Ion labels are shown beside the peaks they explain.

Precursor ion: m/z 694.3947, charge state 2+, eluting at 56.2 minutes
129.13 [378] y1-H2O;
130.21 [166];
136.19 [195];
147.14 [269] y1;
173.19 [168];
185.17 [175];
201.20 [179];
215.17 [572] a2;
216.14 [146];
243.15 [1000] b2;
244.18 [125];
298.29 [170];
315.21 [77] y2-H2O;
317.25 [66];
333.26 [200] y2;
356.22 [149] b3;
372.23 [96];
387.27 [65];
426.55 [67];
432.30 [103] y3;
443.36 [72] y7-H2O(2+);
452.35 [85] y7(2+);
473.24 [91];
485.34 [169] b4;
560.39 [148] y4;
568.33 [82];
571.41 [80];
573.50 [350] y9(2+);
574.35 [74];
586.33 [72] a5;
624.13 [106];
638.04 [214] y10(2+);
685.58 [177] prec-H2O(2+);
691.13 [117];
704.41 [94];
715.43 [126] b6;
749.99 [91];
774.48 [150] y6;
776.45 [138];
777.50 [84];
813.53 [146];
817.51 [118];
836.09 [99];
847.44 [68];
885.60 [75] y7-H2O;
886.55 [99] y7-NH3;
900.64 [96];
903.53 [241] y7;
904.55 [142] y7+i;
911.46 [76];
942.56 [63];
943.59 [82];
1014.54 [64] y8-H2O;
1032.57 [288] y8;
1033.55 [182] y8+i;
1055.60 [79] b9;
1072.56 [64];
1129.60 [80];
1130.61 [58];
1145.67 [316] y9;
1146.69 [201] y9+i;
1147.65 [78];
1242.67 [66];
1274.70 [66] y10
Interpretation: IELEETIKVWK (0.99)
Modified residues: none; Calculated monoisotopic mass: 1386.7759 Da; Precursor error: -0.7 ppm; Intensity explained: 62%; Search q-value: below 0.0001; Protein match: NADH dehydrogenase [ubiquinone] 1 alpha subcomplex subunit 6 (NDUFA6, P56556); Residues: 88-98

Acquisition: Sample organism: Homo sapiens. Experimental condition: strain: HEK; material: cell lysate; extract: GFP-Trap immunoprecipitation, on-bead trypsin/LysC digest; time: 2 days after transfection. For digestion, trypsin was used. Spectra were recorded on Orbitrap Fusion using HCD fragmentation. Fragment tolerance: 0.5 m/z.